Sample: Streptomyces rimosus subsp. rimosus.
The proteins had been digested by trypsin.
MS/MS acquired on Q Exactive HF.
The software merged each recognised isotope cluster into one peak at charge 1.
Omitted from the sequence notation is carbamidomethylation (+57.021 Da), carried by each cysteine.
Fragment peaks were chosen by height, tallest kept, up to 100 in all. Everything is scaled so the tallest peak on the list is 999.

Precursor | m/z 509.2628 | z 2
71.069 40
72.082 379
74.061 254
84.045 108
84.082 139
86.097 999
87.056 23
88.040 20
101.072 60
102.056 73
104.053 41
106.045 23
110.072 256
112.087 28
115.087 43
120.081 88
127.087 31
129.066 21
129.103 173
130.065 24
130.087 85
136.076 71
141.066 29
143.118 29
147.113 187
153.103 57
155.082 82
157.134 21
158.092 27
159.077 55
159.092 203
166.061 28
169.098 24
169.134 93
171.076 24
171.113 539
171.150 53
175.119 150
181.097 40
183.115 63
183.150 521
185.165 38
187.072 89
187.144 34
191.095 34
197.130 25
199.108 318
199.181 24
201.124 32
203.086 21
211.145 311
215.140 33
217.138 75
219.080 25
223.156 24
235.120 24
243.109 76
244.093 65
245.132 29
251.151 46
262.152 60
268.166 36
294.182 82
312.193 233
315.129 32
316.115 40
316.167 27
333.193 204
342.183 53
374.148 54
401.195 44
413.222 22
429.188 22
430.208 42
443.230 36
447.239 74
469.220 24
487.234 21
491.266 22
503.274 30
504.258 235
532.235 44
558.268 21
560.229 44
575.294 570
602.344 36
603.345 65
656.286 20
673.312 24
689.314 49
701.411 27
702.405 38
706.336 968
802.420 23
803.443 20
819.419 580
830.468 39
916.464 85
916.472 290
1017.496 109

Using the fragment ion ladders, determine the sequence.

The neutral mass calculated from the precursor m/z 509.2628 and charge 2+ is 1016.511 Da.

y series | from C-terminus | start H2O + H+ (19.018):
y1 147.113: +128.095 = K
y2 333.193: +186.080 = W
y3 447.239: +114.046 = N
y4 504.258: +57.019 = G
y5 575.294: +71.036 = A
y6 706.336: +131.042 = M
y7 819.419: +113.083 = L/I
y8 916.472: +97.053 = P
From the final y ion to the whole peptide (MH+): 101.05 = T

For the b series, read from the N-terminus and start from a proton (1.007):
b2 199.108: +198.101 = a gap that fits P + T (order open)
b3 312.193: +113.085 = L/I
b4 443.230: +131.037 = M

Matched to TPLMAGNWK, 1016.511 Da calc. The mass differences alone cannot distinguish L from I.

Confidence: 0.99
Interpreted peaks: 74.061 is a1, 84.082 is imm K-17, 86.097 is imm L/I, 87.056 is imm N, 101.072 is internal AG-28, 104.053 is imm M, 129.066 is internal AG, 129.103 is y1-18, 130.087 is y1-17, 147.113 is y1, 159.092 is imm W, 171.113 is a2, 181.097 is b2-18, 183.150 is internal PL-28, 199.108 is b2, 203.086 is internal MA, 211.145 is internal PL, 217.138 is internal LM-28, 243.109 is internal AGN, 245.132 is internal LM, 294.182 is b3-18, 312.193 is b3, 316.167 is y2-17, 333.193 is y2, 342.183 is internal PLM, 374.148 is internal MAGN, 413.222 is internal PLMA, 429.188 is internal AGNW, 430.208 is y3-17, 443.230 is b4, 447.239 is y3, 487.234 is y4-17, 504.258 is y4, 558.268 is y5-17, 575.294 is y5, 689.314 is y6-17, 706.336 is y6, 819.419 is y7, 916.472 is y8